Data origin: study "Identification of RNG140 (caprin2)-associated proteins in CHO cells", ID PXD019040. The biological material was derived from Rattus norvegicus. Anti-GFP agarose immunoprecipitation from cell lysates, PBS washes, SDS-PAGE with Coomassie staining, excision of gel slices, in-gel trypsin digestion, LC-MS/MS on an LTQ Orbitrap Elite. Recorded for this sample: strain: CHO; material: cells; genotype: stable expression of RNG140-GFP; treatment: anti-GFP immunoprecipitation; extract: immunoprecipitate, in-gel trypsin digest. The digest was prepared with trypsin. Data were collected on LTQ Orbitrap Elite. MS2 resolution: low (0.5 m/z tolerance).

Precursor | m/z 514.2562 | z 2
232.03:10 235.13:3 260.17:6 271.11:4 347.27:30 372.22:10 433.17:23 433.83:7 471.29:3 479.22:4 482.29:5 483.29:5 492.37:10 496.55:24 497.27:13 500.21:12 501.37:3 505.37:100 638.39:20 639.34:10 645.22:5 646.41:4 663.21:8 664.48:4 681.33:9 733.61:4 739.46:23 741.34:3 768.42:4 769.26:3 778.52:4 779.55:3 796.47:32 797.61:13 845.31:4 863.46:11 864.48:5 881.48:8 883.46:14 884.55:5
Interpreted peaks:
232.03,b3
260.17,y2
271.11,b4-H2O
347.27,y3
372.22,b5-H2O
492.37,y4-H2O
500.21,b6-H2O
505.37,precursor-H2O^2
638.39,y5
639.34,y5+i
663.21,b7-H2O
681.33,b7
739.46,y6
768.42,b8
778.52,y7-H2O
796.47,y7
797.61,y7+i
863.46,b9-H2O
881.48,b9
883.46,y8
884.55,y8+i
Assignment: SGSGTQYSLK
Match probability: 99%
Modified residues: none
Chemical formula: C43H70N12O17
Monoisotopic mass: 1026.4982 Da
Precursor error: -0.3 ppm
Share of listed intensity explained: 73%
Bond coverage: 7 of 9
Neutral mass: 1026.498 Da
Cleavage: one end was not made by the enzyme
Order not fixed by the main ion series: S1-G2, Q6-Y7